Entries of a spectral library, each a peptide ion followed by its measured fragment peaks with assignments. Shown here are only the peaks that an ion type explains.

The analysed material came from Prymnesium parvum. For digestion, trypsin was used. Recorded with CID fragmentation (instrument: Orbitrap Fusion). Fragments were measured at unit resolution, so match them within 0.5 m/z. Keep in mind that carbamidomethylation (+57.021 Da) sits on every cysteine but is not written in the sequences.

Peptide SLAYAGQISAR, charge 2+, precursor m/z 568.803
173.19 = 0.20 [a2], 175.16 = 0.06 [y1], 201.10 = 0.29 [b2], 246.18 = 0.25 [y2], 272.19 = 0.41 [b3],
333.24 = 0.45 [y3], 407.26 = 0.19 [a4], 417.23 = 0.06 [b4-H2O], 433.21 = 0.06 [y8^2+], 435.20 = 0.30 [b4],
436.19 = 0.06 [b4 iso1], 446.31 = 0.25 [y4], 447.17 = 0.06 [y4 iso1], 468.73 = 0.38 [y9^2+], 488.26 = 0.24 [b5-H2O],
489.23 = 0.07 [b5-H2O iso1], 506.29 = 0.54 [b5], 507.29 = 0.10 [b5 iso1], 545.31 = 0.08 [b6-H2O], 559.81 = 0.12 [p-H2O^2+],
574.37 = 0.06 [y5], 575.27 = 0.02 [y5 iso1], 614.34 = 0.03 [y6-NH3], 631.31 = 1.00 [y6], 632.33 = 0.36 [y6 iso1],
673.42 = 0.03 [b7-H2O], 674.31 = 0.04 [b7-NH3], 691.39 = 0.10 [b7], 692.24 = 0.04 [b7 iso1], 702.41 = 0.75 [y7],
703.32 = 0.26 [y7 iso1], 786.40 = 0.03 [b8-H2O], 804.42 = 0.29 [b8], 805.42 = 0.08 [b8 iso1], 865.55 = 0.51 [y8],
866.50 = 0.20 [y8 iso1], 873.49 = 0.04 [b9-H2O], 891.46 = 0.23 [b9], 892.44 = 0.09 [b9 iso1], 936.52 = 0.46 [y9],
937.54 = 0.22 [y9 iso1]
Estimated confidence: almost certain

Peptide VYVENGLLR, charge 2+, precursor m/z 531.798
175.14 = 0.04 [y1], 235.15 = 0.47 [a2], 263.13 = 0.58 [b2], 288.24 = 0.09 [y2], 362.24 = 0.17 [b3],
363.10 = 0.03 [b3 iso1], 383.28 = 0.03 [y3-H2O], 401.24 = 0.07 [y3], 458.34 = 0.09 [y4], 482.29 = 0.04 [y8^2+],
572.41 = 0.16 [y5], 573.34 = 0.04 [y5 iso1], 588.32 = 0.03 [b5-NH3], 605.40 = 0.04 [b5], 645.34 = 0.05 [b6-NH3],
701.40 = 0.44 [y6], 702.43 = 0.15 [y6 iso1], 758.34 = 0.02 [b7-NH3], 775.41 = 0.03 [b7], 800.50 = 1.00 [y7],
801.54 = 0.49 [y7 iso1], 963.53 = 0.06 [y8], 964.57 = 0.03 [y8 iso1]
Estimated confidence: almost certain